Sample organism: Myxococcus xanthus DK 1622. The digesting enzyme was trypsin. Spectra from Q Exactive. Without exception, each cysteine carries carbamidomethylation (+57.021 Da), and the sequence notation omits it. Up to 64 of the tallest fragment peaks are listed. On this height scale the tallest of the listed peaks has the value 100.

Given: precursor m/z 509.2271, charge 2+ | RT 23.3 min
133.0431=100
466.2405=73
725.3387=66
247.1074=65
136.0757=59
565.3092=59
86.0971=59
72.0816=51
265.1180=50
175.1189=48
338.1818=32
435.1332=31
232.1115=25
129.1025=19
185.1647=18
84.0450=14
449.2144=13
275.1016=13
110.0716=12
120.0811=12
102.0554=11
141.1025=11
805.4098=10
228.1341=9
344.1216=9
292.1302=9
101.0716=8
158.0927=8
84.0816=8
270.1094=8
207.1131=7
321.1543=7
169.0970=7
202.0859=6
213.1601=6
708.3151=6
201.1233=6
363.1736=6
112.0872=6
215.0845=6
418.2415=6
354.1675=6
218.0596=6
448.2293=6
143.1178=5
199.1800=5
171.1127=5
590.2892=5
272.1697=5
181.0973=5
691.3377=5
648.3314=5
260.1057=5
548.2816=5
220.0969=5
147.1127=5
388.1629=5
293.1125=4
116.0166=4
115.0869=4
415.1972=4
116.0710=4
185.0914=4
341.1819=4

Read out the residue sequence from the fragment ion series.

The precursor at m/z 509.2271 with charge 2+ has a neutral mass of 1016.440 Da.

The y-ion series, read from the C-terminus, with a start of 19.018 (water plus a proton):
y1 175.1189: +156.1011 = R
y2 338.1818: +163.0629 = Y
y3 466.2405: +128.0587 = Q
y4 565.3092: +99.0687 = V
y5 725.3387: +160.0295 = C(+57.02)
End of the y ladder to MH+: 292.11 = a gap, perhaps E + Y

Result: {292.11}CVQYR, incomplete where a mass is shown.

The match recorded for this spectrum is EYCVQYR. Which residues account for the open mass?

292.11: EY, 292.106 by calculation
The peptide's calculated mass is 1016.439 Da.

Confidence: secure, 99%
Fragment annotation: immonium V (72.0816), immonium E-H2O (84.0450), immonium Q (101.0716), a1 (102.0554), immonium R-NH3 (112.0872), immonium C(cam) (133.0431), immonium Y (136.0757), y1-NH3 (158.0927), y1 (175.1189), VQ internal (228.1341), CV-CO internal (232.1115), CV internal (260.1057), a2 (265.1180), b2-H2O (275.1016), QY internal (292.1302), b2 (293.1125), y2-NH3 (321.1543), y2 (338.1818), y5(2+) (363.1736), CVQ internal (388.1629), b3-H2O (435.1332), y3-H2O (448.2293), y3-NH3 (449.2144), y3 (466.2405), y4-NH3 (548.2816), y4 (565.3092), y5-NH3 (708.3151), y5 (725.3387)